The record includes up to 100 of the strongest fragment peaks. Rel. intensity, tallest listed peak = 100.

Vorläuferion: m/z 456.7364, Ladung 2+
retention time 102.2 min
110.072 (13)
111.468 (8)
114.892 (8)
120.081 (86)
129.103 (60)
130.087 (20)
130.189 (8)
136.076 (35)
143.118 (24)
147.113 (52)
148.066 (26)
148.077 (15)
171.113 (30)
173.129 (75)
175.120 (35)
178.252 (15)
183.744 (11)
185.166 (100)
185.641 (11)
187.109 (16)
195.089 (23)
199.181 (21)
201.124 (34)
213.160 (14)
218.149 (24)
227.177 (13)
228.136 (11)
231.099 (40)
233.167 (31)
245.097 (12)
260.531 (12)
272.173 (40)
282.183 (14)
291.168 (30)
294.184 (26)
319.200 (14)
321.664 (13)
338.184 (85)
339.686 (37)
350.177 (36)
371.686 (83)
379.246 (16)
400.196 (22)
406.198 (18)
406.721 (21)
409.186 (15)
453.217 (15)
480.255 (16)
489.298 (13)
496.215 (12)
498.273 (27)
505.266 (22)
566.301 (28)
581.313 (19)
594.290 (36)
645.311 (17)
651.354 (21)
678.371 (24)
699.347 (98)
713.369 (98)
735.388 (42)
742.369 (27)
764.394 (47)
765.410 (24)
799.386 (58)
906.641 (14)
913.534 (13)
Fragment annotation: 147.113 y1 +K; 294.184 y2 +F; 498.273 y4 +GF; 645.311 y5 +M[Oxidation]; 742.369 y6 +P; 371.686 y6 2+; 799.386 y7 +G; 400.196 y7 2+; 171.113 b2 +LG; 129.103 y1-H2O; 130.087 y1-NH3; 581.313 y5-CH4SO; 678.371 y6-CH4SO; 339.686 y6-CH4SO 2+; 735.388 y7-CH4SO; 143.118 a2; 120.081 imm F
Peptide call: LGPM[Oxidation]GFFK [99%]
Chemical formula: C44H65N9O10S
Theoretical neutral mass: 911.4575 Da
Precursor mass error: +0.8 ppm
Intensity explained: 32%
Protein match: Mitochondrial dicarboxylate carrier (slc-25a10, G5EE96)
Position in protein: 248-255
Taxon: Caenorhabditis elegans

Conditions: The specimen is from Caenorhabditis elegans. The sample: material: whole body; genotype: wild type; treatment: Pseudomonas lurida MYb11; time: 12 h post L4 (young adult); medium: peptone-free medium plates. Proteins were proteolysed with trypsin. Tandem mass spectra were obtained on Orbitrap Fusion Lumos by means of HCD fragmentation.